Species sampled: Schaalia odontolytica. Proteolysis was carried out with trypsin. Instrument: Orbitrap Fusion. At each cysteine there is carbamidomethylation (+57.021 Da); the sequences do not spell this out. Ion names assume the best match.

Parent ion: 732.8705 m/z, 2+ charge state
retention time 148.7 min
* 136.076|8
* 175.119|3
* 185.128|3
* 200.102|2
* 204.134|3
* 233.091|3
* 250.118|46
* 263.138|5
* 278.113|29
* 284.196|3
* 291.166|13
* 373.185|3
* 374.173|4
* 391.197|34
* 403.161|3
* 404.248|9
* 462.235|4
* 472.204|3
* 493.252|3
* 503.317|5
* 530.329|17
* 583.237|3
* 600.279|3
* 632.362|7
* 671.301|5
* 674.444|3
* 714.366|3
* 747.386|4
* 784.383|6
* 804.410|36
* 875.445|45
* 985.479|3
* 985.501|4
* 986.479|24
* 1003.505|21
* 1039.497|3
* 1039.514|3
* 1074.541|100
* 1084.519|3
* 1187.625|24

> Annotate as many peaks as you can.
- 204.134: y2
- 291.166: y3
- 404.248: y4
- 503.317: y5
- 632.362: y6
- 747.386: y7
- 804.410: y8
- 875.445: y9
- 1003.505: y10
- 1074.541: y11
- 1187.625: y12
- 278.113: b2
- 391.197: b3
- 462.235: b4
- 985.501: y10-H2O
- 986.479: y10-NH3
- 493.252: y10-H2O²⁺
- 373.185: b3-H2O
- 374.173: b3-NH3
- 250.118: a2
- 185.128: internal IA
- 200.102: internal AQ
- 136.076: immonium Y

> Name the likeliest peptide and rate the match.
NYIAQAGDEVISGK
Confidence in the match: confident, 99%
Could also be: n/a